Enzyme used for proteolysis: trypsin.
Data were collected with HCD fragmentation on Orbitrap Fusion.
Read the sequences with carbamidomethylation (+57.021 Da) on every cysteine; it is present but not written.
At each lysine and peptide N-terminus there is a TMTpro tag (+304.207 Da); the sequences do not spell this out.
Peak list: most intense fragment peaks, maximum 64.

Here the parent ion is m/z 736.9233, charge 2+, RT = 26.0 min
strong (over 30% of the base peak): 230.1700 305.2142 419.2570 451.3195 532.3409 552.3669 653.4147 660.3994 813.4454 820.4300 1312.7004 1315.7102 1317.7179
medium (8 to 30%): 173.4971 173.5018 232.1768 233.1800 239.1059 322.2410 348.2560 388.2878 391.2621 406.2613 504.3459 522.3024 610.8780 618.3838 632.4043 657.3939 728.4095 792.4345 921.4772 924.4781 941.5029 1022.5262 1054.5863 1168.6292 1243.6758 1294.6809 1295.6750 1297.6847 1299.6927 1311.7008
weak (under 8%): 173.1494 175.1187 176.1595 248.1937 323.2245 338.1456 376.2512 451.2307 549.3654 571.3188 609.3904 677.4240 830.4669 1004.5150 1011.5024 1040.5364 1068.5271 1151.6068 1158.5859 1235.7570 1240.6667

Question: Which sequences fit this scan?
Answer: NLQCTTK (99%)

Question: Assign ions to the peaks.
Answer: 305.2142 [tag ion]; 391.2621 [a1]; 419.2570 [b1]; 451.3195 [y1]; 504.3459 [a2]; 532.3409 [b2]; 552.3669 [y2]; 632.4043 [a3]; 653.4147 [y3]; 660.3994 [b3]; 728.4095 [parent-NH3++]; 792.4345 [a4]; 813.4454 [y4]; 820.4300 [b4]; 921.4772 [b5]; 924.4781 [y5-NH3]; 941.5029 [y5]; 1004.5150 [b6-H2O]; 1022.5262 [b6]; 1054.5863 [y6]

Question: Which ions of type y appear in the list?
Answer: y1, y2, y3, y4, y5 and y6.

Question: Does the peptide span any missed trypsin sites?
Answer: It has none.

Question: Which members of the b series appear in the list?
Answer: b1, b2, b3, b4, b5 and b6.